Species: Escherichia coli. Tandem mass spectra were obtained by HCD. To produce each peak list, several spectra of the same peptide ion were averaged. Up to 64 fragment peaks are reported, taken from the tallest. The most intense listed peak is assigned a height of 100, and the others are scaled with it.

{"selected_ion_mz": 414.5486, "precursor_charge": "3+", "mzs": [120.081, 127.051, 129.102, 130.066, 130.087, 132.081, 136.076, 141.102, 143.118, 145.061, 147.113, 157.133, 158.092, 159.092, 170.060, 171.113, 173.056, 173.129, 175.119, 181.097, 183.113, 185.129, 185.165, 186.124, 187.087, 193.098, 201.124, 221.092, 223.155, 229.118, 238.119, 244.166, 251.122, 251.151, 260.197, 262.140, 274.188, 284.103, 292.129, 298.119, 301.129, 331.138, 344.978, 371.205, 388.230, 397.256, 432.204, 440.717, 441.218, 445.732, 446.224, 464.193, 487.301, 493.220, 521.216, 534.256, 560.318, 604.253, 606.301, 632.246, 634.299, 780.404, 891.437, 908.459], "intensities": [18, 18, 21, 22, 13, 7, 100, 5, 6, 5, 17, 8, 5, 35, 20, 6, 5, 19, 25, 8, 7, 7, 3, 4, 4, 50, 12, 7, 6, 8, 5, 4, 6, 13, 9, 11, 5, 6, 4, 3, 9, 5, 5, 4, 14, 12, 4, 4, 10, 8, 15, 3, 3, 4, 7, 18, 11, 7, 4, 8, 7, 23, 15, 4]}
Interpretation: LGYQGYYHLK 0.99
Mods: none | Molecular formula: C60H84N14O15 | Calculated monoisotopic mass: 1240.6241 Da | Explained intensity: 35% | Bond coverage: 7 of 9 | Order not fixed by the main ion series: L1-G2, G5-Y6
Peaks accounted for: 136.076 -> imm(Y) | 780.404 -> y6 | 129.102 -> y1-H2O | 147.113 -> y1 | 446.224 -> y7-NH3^2+ | 891.437 -> y7-NH3 | 130.087 -> y1-NH3 | 397.256 -> y3 | 560.318 -> y4 | 260.197 -> y2 | 521.216 -> int GYYH | 143.118 -> a2 | 171.113 -> b2 | 908.459 -> y7 | 464.193 -> int YYH